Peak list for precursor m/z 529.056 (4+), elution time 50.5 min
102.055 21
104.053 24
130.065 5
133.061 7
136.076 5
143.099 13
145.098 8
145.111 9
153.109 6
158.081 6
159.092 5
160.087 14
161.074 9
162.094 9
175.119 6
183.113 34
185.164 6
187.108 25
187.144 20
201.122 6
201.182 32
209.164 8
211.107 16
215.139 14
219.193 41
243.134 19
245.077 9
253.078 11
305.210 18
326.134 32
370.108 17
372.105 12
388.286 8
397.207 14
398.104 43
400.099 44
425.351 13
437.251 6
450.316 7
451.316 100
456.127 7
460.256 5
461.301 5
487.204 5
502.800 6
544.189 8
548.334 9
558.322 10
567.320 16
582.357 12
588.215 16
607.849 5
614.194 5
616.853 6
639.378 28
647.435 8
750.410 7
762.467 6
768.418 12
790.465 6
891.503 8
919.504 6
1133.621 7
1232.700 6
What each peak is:
| m/z | ion |
|---|---|
| 451.316 | y1 |
| 582.357 | y2 |
| 639.378 | y3 |
| 768.418 | y4 |
| 215.139 | b2 |
| 647.435 | b3 |
| 762.467 | b4 |
| 891.503 | b5 |
| 502.800 | b6(2+) |
| 1133.621 | b7 |
| 567.320 | b7(2+) |
| 1232.700 | b8 |
| 616.853 | b8(2+) |
| 750.410 | y4-H2O |
| 437.251 | b5-H2O(2+) |
| 607.849 | b8-H2O(2+) |
| 187.144 | a2 |
| 487.204 | int(DELE) |
| 102.055 | imm(E) |
| 104.053 | imm(M) |
| 305.210 | whole tag |
Best match: TLK(itraq8)DELEVIEGMK(itraq8)
Match probability: 99%
Monoisotopic mass: 2112.1962 Da
Intensity explained: 37%
Order not fixed by the main ion series: T1-L2

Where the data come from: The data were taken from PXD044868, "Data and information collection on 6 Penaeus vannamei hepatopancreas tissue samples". The biological material was derived from Penaeus vannamei. Sample details: material: hepatopancreas; treatment: white spot syndrome virus infection; time: 12 h post infection. enzyme=trypsin. Acquisition was done on Q Exactive HF.